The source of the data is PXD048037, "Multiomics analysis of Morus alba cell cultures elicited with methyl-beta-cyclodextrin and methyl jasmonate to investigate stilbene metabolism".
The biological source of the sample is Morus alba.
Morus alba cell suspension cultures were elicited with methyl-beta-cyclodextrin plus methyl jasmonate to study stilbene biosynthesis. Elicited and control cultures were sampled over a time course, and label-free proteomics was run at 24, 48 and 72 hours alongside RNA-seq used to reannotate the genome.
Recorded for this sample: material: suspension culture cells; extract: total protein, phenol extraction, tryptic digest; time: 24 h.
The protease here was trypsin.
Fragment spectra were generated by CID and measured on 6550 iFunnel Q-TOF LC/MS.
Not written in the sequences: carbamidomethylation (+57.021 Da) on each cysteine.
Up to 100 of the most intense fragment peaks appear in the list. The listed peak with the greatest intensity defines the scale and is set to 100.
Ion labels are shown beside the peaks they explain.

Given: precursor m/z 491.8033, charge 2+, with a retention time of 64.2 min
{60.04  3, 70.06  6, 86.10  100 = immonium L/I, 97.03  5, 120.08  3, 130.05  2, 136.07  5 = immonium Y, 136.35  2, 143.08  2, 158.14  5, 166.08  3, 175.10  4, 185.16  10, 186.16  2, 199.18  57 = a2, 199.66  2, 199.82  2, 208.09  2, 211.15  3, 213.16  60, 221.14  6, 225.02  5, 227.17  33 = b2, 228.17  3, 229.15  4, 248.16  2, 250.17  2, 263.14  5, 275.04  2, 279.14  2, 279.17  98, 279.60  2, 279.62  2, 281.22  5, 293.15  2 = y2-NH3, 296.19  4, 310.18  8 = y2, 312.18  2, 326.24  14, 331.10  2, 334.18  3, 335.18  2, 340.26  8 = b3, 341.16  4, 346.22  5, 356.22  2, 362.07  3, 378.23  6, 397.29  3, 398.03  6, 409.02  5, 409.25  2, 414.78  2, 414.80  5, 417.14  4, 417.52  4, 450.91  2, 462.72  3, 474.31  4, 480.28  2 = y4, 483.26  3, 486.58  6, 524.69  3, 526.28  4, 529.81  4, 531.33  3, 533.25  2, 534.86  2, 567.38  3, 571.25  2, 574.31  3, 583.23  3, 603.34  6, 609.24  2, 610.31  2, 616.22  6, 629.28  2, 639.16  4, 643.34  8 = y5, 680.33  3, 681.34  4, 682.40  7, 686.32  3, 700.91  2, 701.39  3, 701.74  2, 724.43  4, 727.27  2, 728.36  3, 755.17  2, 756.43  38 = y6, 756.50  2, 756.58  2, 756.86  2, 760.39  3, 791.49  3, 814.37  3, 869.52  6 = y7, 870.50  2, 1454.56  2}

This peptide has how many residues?
Its length is 8 residues.

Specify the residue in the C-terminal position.
Residue: lysine (K).

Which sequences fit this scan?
{"LILYGLYK": "fairly high, 95%"}

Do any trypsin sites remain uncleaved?
Missed cleavages: none.